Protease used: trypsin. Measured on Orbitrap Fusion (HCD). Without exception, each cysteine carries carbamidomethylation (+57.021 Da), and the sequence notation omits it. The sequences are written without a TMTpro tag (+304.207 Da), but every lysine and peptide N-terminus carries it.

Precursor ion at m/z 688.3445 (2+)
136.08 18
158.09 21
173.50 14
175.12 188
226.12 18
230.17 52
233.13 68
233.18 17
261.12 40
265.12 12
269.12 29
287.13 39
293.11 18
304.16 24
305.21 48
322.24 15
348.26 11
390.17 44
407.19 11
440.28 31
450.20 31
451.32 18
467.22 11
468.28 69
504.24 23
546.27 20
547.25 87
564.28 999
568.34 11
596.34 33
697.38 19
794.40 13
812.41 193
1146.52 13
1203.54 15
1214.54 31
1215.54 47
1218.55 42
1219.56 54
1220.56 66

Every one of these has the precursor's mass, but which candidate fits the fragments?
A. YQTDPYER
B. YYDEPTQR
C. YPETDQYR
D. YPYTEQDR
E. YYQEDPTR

Answer: A
b and y ions with a match: 8 for A, 2 for B, 2 for C, 3 for D and 2 for E.

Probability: 99%
Marked peaks: 136.08 = Imm-Y | 158.09 = y1-NH3 | 175.12 = y1 | 233.13 = int PY-CO | 261.12 = int PY | 265.12 = int YE-CO | 287.13 = y2-NH3 | 293.11 = int YE | 304.16 = y2 | 305.21 = cleaved tag | 390.17 = int PYE | 440.28 = a1 | 450.20 = y3-NH3 | 467.22 = y3 | 468.28 = b1 | 546.27 = y4-H2O | 547.25 = y4-NH3 | 564.28 = y4 | 568.34 = a2 | 596.34 = b2 | 697.38 = b3 | 794.40 = b4-H2O | 812.41 = b4